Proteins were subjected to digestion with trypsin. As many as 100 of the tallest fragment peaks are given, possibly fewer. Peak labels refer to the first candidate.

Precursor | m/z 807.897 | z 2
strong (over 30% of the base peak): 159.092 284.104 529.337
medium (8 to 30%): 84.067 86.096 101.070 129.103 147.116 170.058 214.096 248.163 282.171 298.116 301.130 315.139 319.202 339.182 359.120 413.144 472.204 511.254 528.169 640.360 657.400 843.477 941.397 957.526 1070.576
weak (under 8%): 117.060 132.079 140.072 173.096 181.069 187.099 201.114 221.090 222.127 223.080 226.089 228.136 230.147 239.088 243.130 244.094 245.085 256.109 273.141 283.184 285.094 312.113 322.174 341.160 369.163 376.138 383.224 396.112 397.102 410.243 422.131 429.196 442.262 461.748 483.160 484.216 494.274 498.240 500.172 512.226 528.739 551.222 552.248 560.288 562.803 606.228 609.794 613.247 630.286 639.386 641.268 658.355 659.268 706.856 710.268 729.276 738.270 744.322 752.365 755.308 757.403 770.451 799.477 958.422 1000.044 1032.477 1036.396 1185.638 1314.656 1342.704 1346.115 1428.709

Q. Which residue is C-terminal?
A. Lysine (K).

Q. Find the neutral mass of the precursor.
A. 1613.779 Da, from (m/z − 1.00728) × 2.

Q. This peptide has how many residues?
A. The peptide has 13 residues.

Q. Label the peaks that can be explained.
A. y1 +K at 147.116; y2 +T at 248.163; y3 +A at 319.202; y5 +PI at 529.337; y6 +Q at 657.400; y7 +W at 843.477; y8 +N at 957.526; y9 +L at 1070.576; y10 +D at 1185.638; y11 +E at 1314.656; y12 +N at 1428.709; b2 +WN at 301.130; b7 at 958.422; y1-H2O at 129.103; y2-H2O at 230.147; y6-H2O at 639.386; y6-NH3 at 640.360; b2-NH3 at 284.104; b3-NH3 at 413.144; b4-NH3 at 528.169; b5-NH3 at 641.268; b6-NH3 at 755.308; b7-NH3 at 941.397; a2 at 273.141; internal AT at 173.096; internal LN at 228.136; internal NE at 244.094; internal NED at 359.120; internal QPIA at 410.243; internal NWQ at 429.196; internal NEDL at 472.204; imm L/I at 86.096; imm Q at 101.070; imm W at 159.092

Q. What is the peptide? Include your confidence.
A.
1) WNEDLNWQPIATK (99%)

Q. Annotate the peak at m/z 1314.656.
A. The ion y11 gives the peak at m/z 1314.656; it corresponds to the last 11 residues (EDLNWQPIATK), charge 1+.

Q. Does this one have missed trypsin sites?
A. No missed cleavages.

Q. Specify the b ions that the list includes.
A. b2 and b7.